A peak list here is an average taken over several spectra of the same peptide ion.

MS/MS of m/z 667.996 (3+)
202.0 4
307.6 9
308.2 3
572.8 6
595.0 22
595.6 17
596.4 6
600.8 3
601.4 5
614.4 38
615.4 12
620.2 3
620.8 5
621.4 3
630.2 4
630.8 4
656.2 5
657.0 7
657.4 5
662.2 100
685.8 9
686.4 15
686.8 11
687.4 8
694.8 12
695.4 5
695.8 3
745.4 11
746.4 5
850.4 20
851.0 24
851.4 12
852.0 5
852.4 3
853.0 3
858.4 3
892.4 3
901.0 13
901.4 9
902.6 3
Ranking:
#1 SNTPIMVDGKDVMPEVNR | fairly confident
Modifications: none | Molecular formula: C83H140N24O29S2 | Explained intensity: 55% | Order not shown by the fragments: S1-N2, P4-D8, G9-V12, P14-R18
Marked peaks:
b(2)	202.0
y(5) 2+	307.6
y(10) 2+	572.8
y(5)	614.4
y(5) iso1	615.4
prec-H2O 3+	662.2
b(13)-H2O 2+	685.8
b(13) 2+	694.8
y(6)	745.4
y(6) iso1	746.4
y(15) 2+	850.4
b(8)	858.4
y(16) 2+	901.0

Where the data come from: Species: Danio rerio. The method of fragmentation was CID. Fragment m/z values are accurate only to about 0.5.